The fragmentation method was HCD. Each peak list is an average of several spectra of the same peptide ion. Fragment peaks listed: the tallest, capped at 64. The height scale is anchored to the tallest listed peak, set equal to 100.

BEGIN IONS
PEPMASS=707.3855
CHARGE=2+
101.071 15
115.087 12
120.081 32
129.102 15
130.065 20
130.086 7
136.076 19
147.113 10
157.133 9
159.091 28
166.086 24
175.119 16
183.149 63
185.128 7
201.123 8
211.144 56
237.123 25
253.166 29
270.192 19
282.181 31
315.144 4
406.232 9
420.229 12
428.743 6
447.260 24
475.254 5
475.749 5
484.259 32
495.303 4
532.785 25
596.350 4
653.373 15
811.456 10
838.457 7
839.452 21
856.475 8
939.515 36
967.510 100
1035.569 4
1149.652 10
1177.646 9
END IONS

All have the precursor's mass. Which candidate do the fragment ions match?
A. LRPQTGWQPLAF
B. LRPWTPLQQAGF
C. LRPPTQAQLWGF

Answer: A
The b and y ions that match come to 13 for A, 3 for B and 3 for C.

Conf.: firm, 99%
Peak labels:
Imm-Q 101.071
Imm-F 120.081
LA-CO internal 157.133
Imm-W 159.091
y1 166.086
PL-CO internal 183.149
LA internal 185.128
PL internal 211.144
y2 237.123
b2-NH3 253.166
b2 270.192
PLA internal 282.181
WQ internal 315.144
b7++ 420.229
y4 447.260
b8-H2O++ 475.254
b8-NH3++ 475.749
b8++ 484.259
b4 495.303
b9++ 532.785
b5 596.350
b6 653.373
a7 811.456
b7 839.452
a8 939.515
b8 967.510
a10 1149.652
b10 1177.646